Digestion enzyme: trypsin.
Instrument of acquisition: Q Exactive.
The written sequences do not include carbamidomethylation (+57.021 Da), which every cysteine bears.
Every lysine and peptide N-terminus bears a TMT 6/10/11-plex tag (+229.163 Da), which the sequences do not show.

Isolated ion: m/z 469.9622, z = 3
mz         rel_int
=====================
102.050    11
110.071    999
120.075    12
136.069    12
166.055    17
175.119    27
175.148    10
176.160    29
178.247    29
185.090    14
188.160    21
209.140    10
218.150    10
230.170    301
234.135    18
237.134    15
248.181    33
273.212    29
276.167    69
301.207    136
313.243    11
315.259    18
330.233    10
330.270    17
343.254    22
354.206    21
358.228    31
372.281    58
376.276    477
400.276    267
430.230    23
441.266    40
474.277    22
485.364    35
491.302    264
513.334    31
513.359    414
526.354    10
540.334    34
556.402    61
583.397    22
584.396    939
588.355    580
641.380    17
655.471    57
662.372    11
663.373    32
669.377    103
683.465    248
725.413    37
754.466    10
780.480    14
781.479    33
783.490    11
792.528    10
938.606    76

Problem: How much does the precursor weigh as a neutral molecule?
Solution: Neutral mass = 3 × (m/z − 1.00728) = 1406.865 Da.

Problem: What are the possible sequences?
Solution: AVLAVHPDK (confidence 99%)

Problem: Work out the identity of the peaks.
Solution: Imm-H (110.071), b4 (584.396), y3 (588.355), y1 (376.276), b3 (513.359), tag ion (230.170), b2 (400.276), y2 (491.302), b5 (683.465), b1 (301.207), a4 (556.402), a2 (372.281), a5 (655.471), y4 (725.413), a3 (485.364), a1 (273.212), y2-NH3 (474.277), y4-H2O++ (354.206), internal VH (237.134), internal VH-CO (209.140)

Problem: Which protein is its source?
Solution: Cyclin-G-associated kinase (GAK, O14976), residues 1270 to 1278.

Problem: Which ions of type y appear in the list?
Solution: y1, y2, y3 and y4.

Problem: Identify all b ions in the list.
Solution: b1, b2, b3, b4 and b5.